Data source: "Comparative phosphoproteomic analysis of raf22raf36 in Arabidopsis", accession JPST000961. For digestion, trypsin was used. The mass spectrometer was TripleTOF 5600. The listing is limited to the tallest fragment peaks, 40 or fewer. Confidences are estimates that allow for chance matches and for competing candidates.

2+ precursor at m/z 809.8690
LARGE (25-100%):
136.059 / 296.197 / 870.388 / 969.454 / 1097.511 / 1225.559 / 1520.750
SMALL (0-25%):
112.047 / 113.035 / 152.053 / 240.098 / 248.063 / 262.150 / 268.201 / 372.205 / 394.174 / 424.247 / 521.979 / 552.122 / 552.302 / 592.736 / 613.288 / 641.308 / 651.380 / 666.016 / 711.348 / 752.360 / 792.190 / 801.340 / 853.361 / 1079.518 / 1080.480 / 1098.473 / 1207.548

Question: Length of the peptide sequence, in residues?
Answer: 13 residues long.

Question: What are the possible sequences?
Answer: S(+79.97)LIQQVNDNHQSR - 99%

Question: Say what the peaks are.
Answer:
ion	m/z
y2	262.150
b3-H3PO4	296.197
y3-H2O	372.205
b3	394.174
b4-H3PO4	424.247
y10²⁺	613.288
y5	641.308
b6-H3PO4	651.380
y7-NH3	853.361
y7	870.388
y8	969.454
y9-H2O	1079.518
y9-NH3	1080.480
y9	1097.511
y10-H2O	1207.548
y10	1225.559

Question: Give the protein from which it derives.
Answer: Protein EARLY FLOWERING 4 (ELF4, O04211), residues 45 to 57 (shared; other genes: 2).

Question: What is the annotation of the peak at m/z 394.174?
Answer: The peak at m/z 394.174 is assigned to b3, which represents the first 3 residues (SLI), charge 1+.

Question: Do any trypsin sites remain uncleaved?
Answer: Zero.